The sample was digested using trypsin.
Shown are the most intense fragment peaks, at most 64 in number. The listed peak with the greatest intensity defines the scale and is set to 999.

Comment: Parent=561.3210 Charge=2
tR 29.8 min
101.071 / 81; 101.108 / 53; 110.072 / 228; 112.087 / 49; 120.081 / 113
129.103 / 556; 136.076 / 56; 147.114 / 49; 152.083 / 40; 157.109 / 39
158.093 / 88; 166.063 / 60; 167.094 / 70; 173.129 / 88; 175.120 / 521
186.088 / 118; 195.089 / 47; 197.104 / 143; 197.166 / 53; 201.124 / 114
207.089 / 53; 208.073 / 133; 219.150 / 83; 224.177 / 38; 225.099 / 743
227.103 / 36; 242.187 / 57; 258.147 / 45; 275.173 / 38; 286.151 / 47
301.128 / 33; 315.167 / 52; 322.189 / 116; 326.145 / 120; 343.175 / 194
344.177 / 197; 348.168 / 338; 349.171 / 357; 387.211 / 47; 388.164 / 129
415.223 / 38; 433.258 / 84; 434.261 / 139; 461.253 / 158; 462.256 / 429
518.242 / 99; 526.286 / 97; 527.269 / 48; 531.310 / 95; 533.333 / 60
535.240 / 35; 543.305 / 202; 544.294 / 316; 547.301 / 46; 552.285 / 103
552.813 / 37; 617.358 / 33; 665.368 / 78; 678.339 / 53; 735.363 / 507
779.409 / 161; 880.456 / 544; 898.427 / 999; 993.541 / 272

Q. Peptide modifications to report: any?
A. No.

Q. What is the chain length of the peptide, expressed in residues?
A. 9 residues long.

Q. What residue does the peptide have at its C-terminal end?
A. Arginine (R).

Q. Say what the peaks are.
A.
- 101.11: a1
- 112.09: immonium R-NH3
- 120.08: immonium F
- 157.11: y1-H2O
- 158.09: y1-NH3
- 175.12: y1
- 224.18: b2-H2O
- 242.19: b2
- 322.19: y2
- 552.29: y4
- 552.81: precursor-NH3^2
- 665.37: y5
- 779.41: y6
- 880.46: y7
- 993.54: y8

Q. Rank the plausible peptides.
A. KLTNLTEFR
Est. probability: 0.99
Next best: none in contention

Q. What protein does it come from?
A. Thioredoxin-3, mitochondrial (TRX3, P25372), residues 29 to 37.